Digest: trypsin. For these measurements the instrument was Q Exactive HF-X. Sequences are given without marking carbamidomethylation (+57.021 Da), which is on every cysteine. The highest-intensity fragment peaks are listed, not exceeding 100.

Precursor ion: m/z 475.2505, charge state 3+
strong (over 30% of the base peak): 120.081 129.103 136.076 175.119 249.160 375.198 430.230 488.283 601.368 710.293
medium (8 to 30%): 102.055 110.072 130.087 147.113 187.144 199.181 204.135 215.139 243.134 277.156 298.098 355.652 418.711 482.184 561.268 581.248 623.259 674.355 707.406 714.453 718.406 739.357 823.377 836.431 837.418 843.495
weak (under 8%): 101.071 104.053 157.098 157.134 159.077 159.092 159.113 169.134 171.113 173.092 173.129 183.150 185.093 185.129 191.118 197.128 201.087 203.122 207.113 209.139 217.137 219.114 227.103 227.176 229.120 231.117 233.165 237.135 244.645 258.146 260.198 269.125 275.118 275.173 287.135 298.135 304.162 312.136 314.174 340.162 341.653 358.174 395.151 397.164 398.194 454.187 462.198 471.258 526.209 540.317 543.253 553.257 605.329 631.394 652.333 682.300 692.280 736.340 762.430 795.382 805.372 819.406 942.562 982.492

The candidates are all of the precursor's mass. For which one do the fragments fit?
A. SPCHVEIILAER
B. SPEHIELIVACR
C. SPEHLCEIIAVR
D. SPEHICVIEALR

Pick A, SPCHVEIILAER. Matched fragment ions of the b and y series: 16 for A, 2 for B, 2 for C and 6 for D.

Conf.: near certain
What each peak is:
488.283	y4
375.198	y3
710.293	b6
601.368	y5
175.119	y1
823.377	b7
714.453	y6
581.248	b5
110.072	immonium H
482.184	b4
623.259	int PCHVE
102.055	immonium E
355.652	b6²⁺
843.495	y7
157.098	a2
304.162	y2
185.093	b2
692.280	b6-H2O
395.151	int PCH
287.135	y2-NH3
471.258	y4-NH3
942.562	y8
553.257	a5
526.209	int CHVE
244.645	y4²⁺
795.382	a7
805.372	b7-H2O
358.174	y3-NH3
397.164	int CHV
540.317	y9²⁺
454.187	a4
314.174	int LAE
682.300	a6